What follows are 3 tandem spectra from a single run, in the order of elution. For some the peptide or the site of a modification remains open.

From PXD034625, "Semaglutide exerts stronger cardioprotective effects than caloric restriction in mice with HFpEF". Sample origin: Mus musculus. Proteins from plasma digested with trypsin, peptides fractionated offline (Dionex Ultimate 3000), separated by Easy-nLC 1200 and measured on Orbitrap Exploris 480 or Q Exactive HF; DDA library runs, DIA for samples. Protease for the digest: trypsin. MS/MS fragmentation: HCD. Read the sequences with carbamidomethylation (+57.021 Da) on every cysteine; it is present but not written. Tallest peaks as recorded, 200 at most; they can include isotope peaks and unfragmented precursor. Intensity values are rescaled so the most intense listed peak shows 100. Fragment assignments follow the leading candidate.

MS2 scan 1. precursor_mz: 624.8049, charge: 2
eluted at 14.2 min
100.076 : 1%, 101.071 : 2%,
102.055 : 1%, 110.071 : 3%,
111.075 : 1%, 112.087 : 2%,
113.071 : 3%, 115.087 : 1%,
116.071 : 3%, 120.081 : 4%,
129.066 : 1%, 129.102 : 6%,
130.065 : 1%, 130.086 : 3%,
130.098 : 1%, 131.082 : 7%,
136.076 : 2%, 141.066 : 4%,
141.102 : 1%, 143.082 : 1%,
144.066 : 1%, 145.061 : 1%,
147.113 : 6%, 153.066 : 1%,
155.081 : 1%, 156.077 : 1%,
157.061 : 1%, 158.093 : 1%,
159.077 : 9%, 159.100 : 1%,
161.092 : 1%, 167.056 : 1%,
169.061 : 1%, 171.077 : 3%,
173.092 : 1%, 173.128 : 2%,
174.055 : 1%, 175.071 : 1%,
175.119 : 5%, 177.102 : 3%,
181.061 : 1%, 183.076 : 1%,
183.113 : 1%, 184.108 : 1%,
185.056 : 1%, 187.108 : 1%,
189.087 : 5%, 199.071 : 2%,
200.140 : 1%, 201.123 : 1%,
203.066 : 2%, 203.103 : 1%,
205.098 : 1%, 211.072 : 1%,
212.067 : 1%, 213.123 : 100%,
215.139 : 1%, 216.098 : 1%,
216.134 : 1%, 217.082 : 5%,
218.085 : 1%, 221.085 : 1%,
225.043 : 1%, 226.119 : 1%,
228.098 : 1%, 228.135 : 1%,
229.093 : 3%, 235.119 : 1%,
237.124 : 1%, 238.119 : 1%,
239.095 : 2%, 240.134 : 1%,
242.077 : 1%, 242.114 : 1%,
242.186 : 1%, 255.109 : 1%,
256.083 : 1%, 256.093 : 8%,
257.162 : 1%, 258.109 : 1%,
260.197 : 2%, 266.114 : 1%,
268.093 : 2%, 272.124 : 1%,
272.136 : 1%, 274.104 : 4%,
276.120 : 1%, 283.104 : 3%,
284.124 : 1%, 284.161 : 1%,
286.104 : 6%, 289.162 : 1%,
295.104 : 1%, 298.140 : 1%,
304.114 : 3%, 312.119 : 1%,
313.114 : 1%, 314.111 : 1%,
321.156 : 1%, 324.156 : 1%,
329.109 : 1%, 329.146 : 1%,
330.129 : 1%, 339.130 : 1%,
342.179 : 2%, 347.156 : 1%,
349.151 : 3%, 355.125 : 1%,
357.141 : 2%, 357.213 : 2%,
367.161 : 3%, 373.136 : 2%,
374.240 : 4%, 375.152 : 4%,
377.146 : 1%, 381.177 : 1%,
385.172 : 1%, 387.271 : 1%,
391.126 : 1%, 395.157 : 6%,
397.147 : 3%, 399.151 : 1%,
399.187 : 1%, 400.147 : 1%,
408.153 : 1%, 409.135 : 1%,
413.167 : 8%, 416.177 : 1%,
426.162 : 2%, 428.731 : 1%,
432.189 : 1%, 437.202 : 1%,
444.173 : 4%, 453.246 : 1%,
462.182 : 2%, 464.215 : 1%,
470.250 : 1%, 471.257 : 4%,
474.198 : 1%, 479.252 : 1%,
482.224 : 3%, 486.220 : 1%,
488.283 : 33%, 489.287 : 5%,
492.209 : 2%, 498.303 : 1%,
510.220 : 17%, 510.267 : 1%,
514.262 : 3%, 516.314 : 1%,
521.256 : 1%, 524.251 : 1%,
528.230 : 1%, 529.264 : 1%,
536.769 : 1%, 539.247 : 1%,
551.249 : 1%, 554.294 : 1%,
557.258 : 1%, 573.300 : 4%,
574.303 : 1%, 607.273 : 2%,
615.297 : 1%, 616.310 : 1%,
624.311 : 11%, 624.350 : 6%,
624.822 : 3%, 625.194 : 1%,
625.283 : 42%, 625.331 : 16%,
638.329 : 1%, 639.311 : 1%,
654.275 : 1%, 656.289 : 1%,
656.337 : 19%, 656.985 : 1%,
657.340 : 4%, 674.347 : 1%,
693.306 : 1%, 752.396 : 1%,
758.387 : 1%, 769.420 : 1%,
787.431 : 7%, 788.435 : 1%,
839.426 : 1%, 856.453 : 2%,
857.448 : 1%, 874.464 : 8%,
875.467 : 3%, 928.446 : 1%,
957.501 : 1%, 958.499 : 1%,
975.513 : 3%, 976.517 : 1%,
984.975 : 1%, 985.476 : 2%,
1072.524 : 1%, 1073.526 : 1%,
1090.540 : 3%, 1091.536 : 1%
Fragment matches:
- 147.113: y1
- 787.431: y7
- 874.464: y8
- 975.513: y9
- 1090.540: y10
- 159.077: b2
- 274.104: b3
- 375.152: b4
- 462.182: b5
- 129.102: y1-H2O
- 130.086: y1-NH3
- 216.134: y2-H2O
- 769.420: y7-H2O
- 856.453: y8-H2O
- 428.731: y8-H2O++
- 957.501: y9-H2O
- 479.252: y9-H2O++
- 1072.524: y10-H2O
- 536.769: y10-H2O++
- 141.066: b2-H2O
- 256.093: b3-H2O
- 357.141: b4-H2O
- 444.173: b5-H2O
- 131.082: a2
- 347.156: a4
- 102.055: imm. E
- 788.435: y7 13C
- 875.467: y8 13C
- 958.499: y9-H2O 13C
- 976.517: y9 13C
- 1073.526: y10-H2O 13C
- 1091.536: y10 13C
Leading candidate: GTDTSNKS(-18.01)EISK (prob. 15%); GTDTSNKSEIS(-18.01)K (prob. 10%); GTDTSNKSE(-18.01)ISK (prob. 10%)

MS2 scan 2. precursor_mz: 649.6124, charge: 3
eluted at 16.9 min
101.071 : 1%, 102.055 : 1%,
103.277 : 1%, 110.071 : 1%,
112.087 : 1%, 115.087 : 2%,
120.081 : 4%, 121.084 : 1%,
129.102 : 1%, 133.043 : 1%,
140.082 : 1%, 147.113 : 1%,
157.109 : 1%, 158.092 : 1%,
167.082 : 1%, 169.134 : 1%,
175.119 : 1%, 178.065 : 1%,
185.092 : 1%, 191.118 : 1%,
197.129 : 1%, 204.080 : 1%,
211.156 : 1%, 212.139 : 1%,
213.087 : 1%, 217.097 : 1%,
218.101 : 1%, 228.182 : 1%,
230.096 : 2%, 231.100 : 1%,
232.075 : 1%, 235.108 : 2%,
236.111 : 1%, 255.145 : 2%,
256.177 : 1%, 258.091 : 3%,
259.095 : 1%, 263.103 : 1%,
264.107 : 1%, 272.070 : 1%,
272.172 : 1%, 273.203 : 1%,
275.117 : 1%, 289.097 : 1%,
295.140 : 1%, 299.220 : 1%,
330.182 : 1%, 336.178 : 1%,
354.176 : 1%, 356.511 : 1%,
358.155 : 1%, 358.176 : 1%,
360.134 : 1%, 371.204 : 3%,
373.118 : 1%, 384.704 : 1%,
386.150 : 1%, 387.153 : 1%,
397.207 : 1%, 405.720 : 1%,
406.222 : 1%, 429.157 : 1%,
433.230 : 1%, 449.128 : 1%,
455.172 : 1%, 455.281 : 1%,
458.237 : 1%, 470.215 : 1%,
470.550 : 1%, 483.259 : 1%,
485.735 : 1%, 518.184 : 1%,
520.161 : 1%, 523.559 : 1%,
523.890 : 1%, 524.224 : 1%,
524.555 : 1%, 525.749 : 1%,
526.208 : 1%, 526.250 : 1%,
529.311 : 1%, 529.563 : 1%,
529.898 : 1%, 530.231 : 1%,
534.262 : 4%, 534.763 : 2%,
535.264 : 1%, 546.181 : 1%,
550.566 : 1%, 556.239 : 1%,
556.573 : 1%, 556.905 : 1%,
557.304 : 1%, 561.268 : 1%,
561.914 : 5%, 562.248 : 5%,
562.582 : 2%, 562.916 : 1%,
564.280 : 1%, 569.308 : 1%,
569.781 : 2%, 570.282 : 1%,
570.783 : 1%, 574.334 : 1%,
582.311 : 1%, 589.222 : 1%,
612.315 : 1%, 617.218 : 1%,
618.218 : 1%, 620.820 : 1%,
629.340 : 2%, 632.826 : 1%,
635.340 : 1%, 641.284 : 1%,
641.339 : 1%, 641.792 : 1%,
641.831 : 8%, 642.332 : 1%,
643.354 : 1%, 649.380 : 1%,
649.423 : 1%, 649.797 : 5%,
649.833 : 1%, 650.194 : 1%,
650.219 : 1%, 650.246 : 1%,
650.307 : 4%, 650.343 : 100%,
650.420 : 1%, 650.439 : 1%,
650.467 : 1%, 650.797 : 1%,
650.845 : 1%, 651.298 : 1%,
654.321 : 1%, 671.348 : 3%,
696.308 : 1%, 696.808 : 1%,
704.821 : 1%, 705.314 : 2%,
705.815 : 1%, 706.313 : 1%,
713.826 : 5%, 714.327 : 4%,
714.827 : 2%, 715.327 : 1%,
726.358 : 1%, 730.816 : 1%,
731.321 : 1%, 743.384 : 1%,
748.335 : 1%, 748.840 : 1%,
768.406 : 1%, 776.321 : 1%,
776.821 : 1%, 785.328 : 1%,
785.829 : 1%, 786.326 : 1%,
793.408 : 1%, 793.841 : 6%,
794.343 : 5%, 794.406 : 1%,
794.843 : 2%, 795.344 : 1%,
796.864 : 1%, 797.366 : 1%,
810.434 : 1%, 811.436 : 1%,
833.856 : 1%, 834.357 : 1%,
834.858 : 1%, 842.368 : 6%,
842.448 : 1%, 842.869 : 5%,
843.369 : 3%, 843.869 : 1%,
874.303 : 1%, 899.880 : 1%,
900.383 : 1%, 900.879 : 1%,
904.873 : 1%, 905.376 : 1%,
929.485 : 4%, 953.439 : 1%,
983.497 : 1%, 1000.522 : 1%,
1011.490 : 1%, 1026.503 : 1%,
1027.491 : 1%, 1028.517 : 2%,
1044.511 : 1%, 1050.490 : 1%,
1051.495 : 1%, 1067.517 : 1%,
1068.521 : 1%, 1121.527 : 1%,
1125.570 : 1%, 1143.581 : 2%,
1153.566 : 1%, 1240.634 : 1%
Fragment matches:
- 175.119: y1
- 272.172: y2
- 810.434: y7
- 405.720: y7++
- 485.735: y8++
- 1067.517: y9
- 534.262: y9++
- 569.781: y10++
- 713.826: y12++
- 793.841: y13++
- 529.563: y13+++
- 842.368: y14++
- 561.914: y14+++
- 899.880: y15++
- 263.103: b2
- 157.109: y1-H2O
- 158.092: y1-NH3
- 255.145: y2-NH3
- 582.311: y5-NH3
- 793.408: y7-NH3
- 397.207: y7-NH3++
- 953.439: y8-NH3
- 1050.490: y9-NH3
- 525.749: y9-NH3++
- 1121.527: y10-NH3
- 561.268: y10-NH3++
- 641.284: y11-NH3++
- 705.314: y12-NH3++
- 785.328: y13-NH3++
- 833.856: y14-NH3++
- 235.108: a2
- 185.092: int. DP-CO
- 204.080: int. CA-CO
- 213.087: int. DP
- 230.096: int. PC-CO
- 232.075: int. CA
- 258.091: int. PC
- 289.097: int. CQ
- 360.134: int. QCA
- 373.118: int. DPC
- 386.150: int. PCQ
- 449.128: int. CQC
- 520.161: int. CQCA
- 546.181: int. PCQC
- 617.218: int. PCQCA
- 101.071: imm. Q
- 112.087: imm. R-NH3
- 120.081: imm. F
- 133.043: imm. C(cam)
- 121.084: imm. F 13C
- 231.100: int. PC-CO 13C
- 236.111: a2 13C
- 259.095: int. PC 13C
- 264.107: b2 13C
- 387.153: int. PCQ 13C
- 406.222: y7++ 13C
- 526.250: y9-NH3++ 13C
- 529.898: y13+++ 13C
- 530.231: y13+++ 13C2
- 534.763: y9++ 13C
- 535.264: y9++ 13C2
- 562.248: y14+++ 13C
- 562.582: y14+++ 13C2
- 562.916: y14+++ 13C3
- 570.282: y10++ 13C
- 570.783: y10++ 13C2
- 618.218: int. PCQCA 13C
- 641.792: y11-NH3++ 13C
- 705.815: y12-NH3++ 13C
- 706.313: y12-NH3++ 13C2
- 714.327: y12++ 13C
- 714.827: y12++ 13C2
- 715.327: y12++ 13C3
- 785.829: y13-NH3++ 13C
- 786.326: y13-NH3++ 13C2
- 794.343: y13++ 13C
- 794.406: y7-NH3 13C
- 794.843: y13++ 13C2
- 795.344: y13++ 13C3
- 811.436: y7 13C
- 834.357: y14-NH3++ 13C
- 834.858: y14-NH3++ 13C2
- 842.869: y14++ 13C
- 843.369: y14++ 13C2
- 843.869: y14++ 13C3
- 900.383: y15++ 13C
- 900.879: y15++ 13C2
- 1051.495: y9-NH3 13C
- 1068.521: y9 13C
Leading candidate: FDPCQCAPCPNNGRPR at M+1 (prob. 99%)

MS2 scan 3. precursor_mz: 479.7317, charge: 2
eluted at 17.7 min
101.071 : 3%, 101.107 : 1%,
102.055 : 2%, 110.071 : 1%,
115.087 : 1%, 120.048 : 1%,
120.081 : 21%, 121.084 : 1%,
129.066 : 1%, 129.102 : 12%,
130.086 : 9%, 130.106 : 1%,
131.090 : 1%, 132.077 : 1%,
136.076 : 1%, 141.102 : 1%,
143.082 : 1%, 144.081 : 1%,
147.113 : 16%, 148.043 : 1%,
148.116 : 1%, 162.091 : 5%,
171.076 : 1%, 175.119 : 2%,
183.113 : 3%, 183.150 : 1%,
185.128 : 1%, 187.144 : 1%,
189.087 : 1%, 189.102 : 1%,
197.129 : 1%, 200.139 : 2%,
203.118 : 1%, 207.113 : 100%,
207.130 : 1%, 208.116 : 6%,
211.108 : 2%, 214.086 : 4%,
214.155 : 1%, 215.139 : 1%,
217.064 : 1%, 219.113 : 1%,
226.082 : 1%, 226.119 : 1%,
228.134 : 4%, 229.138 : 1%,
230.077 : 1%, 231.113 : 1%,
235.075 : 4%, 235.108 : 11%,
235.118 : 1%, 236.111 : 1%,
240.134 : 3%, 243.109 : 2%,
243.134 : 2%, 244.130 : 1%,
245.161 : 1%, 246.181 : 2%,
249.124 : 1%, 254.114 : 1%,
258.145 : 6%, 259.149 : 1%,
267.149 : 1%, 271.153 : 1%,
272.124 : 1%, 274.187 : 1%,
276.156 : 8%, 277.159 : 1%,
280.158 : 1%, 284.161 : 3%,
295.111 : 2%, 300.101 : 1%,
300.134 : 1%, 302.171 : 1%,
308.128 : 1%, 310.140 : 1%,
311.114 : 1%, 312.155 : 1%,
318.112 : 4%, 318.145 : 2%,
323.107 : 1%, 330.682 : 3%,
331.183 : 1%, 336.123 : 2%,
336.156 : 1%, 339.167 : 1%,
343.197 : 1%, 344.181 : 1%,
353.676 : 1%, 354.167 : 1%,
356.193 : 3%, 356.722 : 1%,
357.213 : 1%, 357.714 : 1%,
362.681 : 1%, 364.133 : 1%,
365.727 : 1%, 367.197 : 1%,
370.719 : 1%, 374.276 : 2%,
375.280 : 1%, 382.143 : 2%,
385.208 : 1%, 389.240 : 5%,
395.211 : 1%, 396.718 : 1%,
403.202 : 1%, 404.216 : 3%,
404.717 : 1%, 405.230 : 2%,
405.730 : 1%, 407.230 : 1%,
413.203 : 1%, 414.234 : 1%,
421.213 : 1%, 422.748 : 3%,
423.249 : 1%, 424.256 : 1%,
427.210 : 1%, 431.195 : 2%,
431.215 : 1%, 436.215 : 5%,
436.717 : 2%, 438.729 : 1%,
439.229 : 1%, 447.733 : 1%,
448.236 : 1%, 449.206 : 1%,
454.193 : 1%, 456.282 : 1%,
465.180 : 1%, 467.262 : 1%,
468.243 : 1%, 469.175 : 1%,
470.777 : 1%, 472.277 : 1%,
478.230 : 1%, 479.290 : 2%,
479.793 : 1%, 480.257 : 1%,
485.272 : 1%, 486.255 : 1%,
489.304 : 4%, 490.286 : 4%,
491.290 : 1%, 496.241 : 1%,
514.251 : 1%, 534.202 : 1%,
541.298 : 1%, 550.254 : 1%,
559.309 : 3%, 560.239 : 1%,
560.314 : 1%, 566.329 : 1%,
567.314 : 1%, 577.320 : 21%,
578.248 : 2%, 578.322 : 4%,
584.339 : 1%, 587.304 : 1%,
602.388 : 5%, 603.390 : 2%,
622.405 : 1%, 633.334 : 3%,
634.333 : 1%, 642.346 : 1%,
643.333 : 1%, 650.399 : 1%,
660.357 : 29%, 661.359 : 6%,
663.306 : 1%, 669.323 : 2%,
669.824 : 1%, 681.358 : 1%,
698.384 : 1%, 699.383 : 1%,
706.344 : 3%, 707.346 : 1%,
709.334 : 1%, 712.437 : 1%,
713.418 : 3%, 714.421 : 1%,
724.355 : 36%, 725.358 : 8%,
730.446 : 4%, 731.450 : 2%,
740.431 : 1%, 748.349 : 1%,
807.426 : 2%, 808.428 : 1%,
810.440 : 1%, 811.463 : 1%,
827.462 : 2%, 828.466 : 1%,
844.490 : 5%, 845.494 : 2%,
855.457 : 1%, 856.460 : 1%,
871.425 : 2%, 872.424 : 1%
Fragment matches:
- 147.113: y1
- 276.156: y2
- 389.240: y3
- 490.286: y4
- 577.320: y5
- 724.355: y6
- 362.681: y6++
- 871.425: y7
- 436.215: y7++
- 235.108: b2
- 382.143: b3
- 469.175: b4
- 129.102: y1-H2O
- 130.086: y1-NH3
- 258.145: y2-H2O
- 472.277: y4-H2O
- 559.309: y5-H2O
- 280.158: y5-H2O++
- 660.357: y6-CH4SO
- 706.344: y6-H2O
- 330.682: y6-CH4SO++
- 353.676: y6-H2O++
- 354.167: y6-NH3++
- 807.426: y7-CH4SO
- 404.216: y7-CH4SO++
- 427.210: y7-H2O++
- 318.145: b3-CH4SO
- 364.133: b3-H2O
- 748.349: b7-CH4SO
- 207.113: a2
- 447.733: prec-CH4SO++
- 171.076: int. ST-H2O
- 187.144: int. TL-CO
- 189.087: int. ST
- 197.129: int. TL-H2O
- 215.139: int. TL
- 217.064: int. M(+15.99)S-H2O
- 235.075: int. M(+15.99)S
- 243.134: int. LE
- 284.161: int. STL-H2O
- 295.111: int. FM(+15.99)
- 302.171: int. STL
- 318.112: int. M(+15.99)ST-H2O
- 336.123: int. M(+15.99)ST
- 344.181: int. TLE
- 431.215: int. STLE
- 449.206: int. M(+15.99)STL
- 101.107: imm. K
- 102.055: imm. E
- 120.081: imm. F
- 121.084: imm. F 13C
- 130.106: y1-H2O 13C
- 131.090: y1-NH3 13C
- 148.116: y1 13C
- 208.116: a2 13C
- 236.111: b2 13C
- 259.149: y2-H2O 13C
- 277.159: y2 13C
- 331.183: y6-CH4SO++ 13C
- 404.717: y7-CH4SO++ 13C
- 436.717: y7++ 13C
- 448.236: prec-CH4SO++ 13C
- 491.290: y4 13C
- 560.314: y5-H2O 13C
- 578.322: y5 13C
- 661.359: y6-CH4SO 13C
- 707.346: y6-H2O 13C
- 725.358: y6 13C
- 808.428: y7-CH4SO 13C
- 872.424: y7 13C
Leading candidate: SFM(+15.99)STLEK (prob. 99%)